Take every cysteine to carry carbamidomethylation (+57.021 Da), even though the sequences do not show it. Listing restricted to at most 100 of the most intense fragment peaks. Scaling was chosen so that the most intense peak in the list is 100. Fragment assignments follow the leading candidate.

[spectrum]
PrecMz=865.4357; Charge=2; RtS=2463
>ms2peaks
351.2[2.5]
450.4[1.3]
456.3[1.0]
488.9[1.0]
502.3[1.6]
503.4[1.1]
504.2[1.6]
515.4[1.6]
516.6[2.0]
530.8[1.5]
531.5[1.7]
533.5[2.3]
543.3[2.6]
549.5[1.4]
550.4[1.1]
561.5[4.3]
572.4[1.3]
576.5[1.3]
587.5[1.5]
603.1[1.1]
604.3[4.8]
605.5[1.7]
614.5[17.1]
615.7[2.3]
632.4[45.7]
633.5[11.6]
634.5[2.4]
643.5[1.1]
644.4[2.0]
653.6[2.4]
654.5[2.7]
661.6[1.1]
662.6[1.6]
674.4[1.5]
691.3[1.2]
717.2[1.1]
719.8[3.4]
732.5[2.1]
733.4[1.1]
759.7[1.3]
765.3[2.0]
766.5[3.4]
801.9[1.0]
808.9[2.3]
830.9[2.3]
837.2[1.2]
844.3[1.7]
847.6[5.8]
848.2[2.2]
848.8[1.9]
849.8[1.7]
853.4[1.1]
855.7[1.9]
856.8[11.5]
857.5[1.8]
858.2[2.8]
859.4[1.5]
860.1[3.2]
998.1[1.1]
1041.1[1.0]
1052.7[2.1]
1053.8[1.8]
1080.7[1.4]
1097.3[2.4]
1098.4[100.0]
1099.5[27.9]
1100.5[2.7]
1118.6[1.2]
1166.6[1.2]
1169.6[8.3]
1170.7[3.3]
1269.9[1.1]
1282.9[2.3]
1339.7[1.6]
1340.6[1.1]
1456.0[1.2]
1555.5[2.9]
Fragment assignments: y6 (732.5), y7 +D (847.6), y10 +PPG (1098.4), y11 +A (1169.6), y12 +L (1282.9), b6 (561.5), b7 +A (632.4), b6-H2O (543.3), b7-H2O (614.5), a6 (533.5), a7 (604.3), precursor-H2O++ (856.8), y6 13C (733.4), y10 13C (1099.5), y11 13C (1170.7)
Assignment: GAYVGLAPPGDVGSWQR
Match confidence: 0.99
Formula: C78H116N22O23 | Precursor mass error: -0.9 ppm | Residues whose order the peaks leave open: G1-G5, P8-G10, V12-R17

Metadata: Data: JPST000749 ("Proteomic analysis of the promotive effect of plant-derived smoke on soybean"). Experimental condition: organism: Glycine max (soybean). Protease for the digest: trypsin. The instrument in this experiment was LTQ Orbitrap. Low-resolution MS/MS; allow 0.5 m/z on fragment masses.